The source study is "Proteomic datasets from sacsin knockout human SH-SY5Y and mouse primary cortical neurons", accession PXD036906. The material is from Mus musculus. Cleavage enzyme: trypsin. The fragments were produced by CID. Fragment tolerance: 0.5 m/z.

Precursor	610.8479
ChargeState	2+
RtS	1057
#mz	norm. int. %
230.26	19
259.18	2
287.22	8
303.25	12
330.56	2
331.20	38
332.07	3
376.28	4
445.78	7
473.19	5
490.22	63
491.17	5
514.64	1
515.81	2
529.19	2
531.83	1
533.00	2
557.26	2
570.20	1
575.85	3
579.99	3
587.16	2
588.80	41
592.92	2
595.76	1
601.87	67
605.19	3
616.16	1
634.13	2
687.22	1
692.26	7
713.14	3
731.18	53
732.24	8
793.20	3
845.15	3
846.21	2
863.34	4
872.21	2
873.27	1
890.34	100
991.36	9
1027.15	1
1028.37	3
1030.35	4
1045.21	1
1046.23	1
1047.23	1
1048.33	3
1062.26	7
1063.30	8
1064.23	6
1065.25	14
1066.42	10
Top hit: [TMT6plex]-TPTSDNK[TMT6plex] 99%
Chemical formula: C46[13C]8H91N11[15N]2O18
Precursor error: -0.1 ppm
Intensity explained: 69%
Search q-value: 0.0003
Protein's organism: Mus musculus
Measured neutral mass: 1219.681 Da
What each peak is:
a1 303.25
b1 331.20
y1 376.28
y6²⁺ 445.78
y2-NH3 473.19
y2 490.22
y2+i 491.17
b3 529.19
precursor-H2O²⁺ 601.87
y3 605.19
y4 692.26
b5-H2O 713.14
b5 731.18
b5+i 732.24
y5 793.20
b6 845.15
y6-H2O 872.21
y6 890.34